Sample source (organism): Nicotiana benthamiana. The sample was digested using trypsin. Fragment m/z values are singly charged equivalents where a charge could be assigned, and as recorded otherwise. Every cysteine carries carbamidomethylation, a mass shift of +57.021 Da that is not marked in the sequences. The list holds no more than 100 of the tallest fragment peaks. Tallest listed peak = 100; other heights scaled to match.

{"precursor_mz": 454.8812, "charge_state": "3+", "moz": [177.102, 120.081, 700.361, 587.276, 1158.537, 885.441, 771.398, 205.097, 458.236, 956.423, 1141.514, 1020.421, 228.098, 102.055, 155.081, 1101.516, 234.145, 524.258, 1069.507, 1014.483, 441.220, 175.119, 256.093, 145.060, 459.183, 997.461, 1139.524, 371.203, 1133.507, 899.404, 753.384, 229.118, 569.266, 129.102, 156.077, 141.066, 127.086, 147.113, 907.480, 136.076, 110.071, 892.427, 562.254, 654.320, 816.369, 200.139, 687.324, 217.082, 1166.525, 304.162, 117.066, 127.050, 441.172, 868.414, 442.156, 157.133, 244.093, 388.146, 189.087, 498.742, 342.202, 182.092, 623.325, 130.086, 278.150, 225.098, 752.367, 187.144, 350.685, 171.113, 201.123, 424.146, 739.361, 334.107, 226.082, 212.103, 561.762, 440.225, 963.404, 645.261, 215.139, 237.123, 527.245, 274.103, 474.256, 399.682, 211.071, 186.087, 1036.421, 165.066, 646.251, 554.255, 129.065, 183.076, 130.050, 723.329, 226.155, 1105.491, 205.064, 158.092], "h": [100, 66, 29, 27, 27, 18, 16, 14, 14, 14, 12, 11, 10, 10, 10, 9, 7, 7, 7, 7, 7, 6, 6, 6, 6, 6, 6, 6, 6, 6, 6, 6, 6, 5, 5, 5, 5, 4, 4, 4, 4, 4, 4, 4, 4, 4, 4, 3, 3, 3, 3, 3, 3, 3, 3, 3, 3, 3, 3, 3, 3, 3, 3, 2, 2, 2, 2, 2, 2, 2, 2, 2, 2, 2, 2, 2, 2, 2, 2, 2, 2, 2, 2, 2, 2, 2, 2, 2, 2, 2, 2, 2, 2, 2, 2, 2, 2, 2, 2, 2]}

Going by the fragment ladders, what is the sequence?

The precursor at m/z 454.8812 with charge 3+ has a neutral mass of 1361.622 Da.

Start at 19.018 (water plus a proton) and follow the y series from the C-terminus:
y1 147.113: +128.095 = K
y2 234.145: +87.032 = S
y3 371.203: +137.058 = H
y4 458.236: +87.033 = S
y5 587.276: +129.040 = E
y6 700.361: +113.085 = L/I
y7 771.398: +71.037 = A
y8 885.441: +114.043 = N
y9 1014.483: +129.042 = E
y10 1101.516: +87.033 = S
y11 1158.537: +57.021 = G
From: last y ion; to: whole peptide (MH+); difference: 204.09 = a gap (could be F + G, in either order)

That gives <gap 204.09>GSENALESHSK; these steps do not settle the rest. L stands for leucine or isoleucine, which have the same mass.

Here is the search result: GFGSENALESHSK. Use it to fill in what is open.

- GF: calculated 204.090, observed 204.09
Total: 1361.621 Da calculated, 1361.622 Da from the precursor.

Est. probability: 99%
Fragment annotation:
147.113,y1
234.145,y2
371.203,y3
458.236,y4
587.276,y5
700.361,y6
350.685,y6 2+
771.398,y7
885.441,y8
1014.483,y9
1101.516,y10
1158.537,y11
205.097,b2
129.102,y1-H2O
130.086,y1-NH3
440.225,y4-H2O
569.266,y5-H2O
753.384,y7-H2O
868.414,y8-NH3
997.461,y9-NH3
498.742,y9-H2O 2+
1141.514,y11-NH3
645.261,b7-H2O
646.251,b7-NH3
177.102,a2
117.066,GS-CO internal
127.050,GS-H2O internal
145.060,GS internal
158.092,NA-CO internal
186.087,NA internal
189.087,SE-CO internal
217.082,SE internal
225.098,SH internal
226.082,EN-H2O internal
244.093,EN internal
256.093,GSE-H2O internal
274.103,GSE internal
388.146,GSEN internal
441.172,ESHS internal
102.055,imm E
110.071,imm H
120.081,imm F